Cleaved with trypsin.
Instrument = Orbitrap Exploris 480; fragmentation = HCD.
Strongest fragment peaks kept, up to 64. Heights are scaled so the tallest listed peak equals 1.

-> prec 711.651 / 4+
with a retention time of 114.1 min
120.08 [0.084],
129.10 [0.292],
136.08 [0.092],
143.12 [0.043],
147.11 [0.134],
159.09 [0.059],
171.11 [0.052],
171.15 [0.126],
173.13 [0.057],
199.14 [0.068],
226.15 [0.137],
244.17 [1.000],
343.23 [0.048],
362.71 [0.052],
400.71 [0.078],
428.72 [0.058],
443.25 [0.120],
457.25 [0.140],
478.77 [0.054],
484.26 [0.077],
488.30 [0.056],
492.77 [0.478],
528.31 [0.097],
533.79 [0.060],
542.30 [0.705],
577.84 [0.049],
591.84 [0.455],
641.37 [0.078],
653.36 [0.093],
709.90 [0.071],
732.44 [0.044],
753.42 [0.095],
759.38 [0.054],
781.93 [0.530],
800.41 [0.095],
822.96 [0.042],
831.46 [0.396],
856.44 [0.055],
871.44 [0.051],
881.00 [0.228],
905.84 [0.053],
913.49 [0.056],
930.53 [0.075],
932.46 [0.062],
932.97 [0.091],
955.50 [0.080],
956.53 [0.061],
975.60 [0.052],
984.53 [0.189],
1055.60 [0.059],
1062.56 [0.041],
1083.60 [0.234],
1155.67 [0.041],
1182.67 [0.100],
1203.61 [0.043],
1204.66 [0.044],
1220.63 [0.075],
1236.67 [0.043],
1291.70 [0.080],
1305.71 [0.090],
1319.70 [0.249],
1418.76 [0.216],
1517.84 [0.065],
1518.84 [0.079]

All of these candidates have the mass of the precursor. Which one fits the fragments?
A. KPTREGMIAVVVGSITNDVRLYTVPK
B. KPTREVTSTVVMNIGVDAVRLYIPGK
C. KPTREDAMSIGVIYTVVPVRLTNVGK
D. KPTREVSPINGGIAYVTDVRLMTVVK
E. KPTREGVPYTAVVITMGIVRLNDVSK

Option A: KPTREGMIAVVVGSITNDVRLYTVPK.

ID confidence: 99%
Interpreted peaks: 147.11 [y1] | 244.17 [y2] | 343.23 [y3] | 975.60 [y8] | 488.30 [y8^2+] | 1204.66 [y10] | 1305.71 [y11] | 653.36 [y11^2+] | 709.90 [y12^2+] | 753.42 [y13^2+] | 781.93 [y14^2+] | 831.46 [y15^2+] | 881.00 [y16^2+] | 930.53 [y17^2+] | 905.84 [y25^3+] | 226.15 [b2] | 800.41 [b7] | 400.71 [b7^2+] | 913.49 [b8] | 457.25 [b8^2+] | 984.53 [b9] | 492.77 [b9^2+] | 1083.60 [b10] | 542.30 [b10^2+] | 1182.67 [b11] | 591.84 [b11^2+] | 641.37 [b12^2+] | 129.10 [y1-H2O] | 822.96 [y15-NH3^2+] | 484.26 [b9-NH3^2+] | 533.79 [b10-NH3^2+] | 1291.70 [b24-H2O^2+] | 956.53 [a9] | 1055.60 [a10] | 143.12 [AV-CO internal] | 171.11 [AV internal] | 171.15 [VV-CO internal] | 199.14 [VV internal] | 136.08 [immonium Y]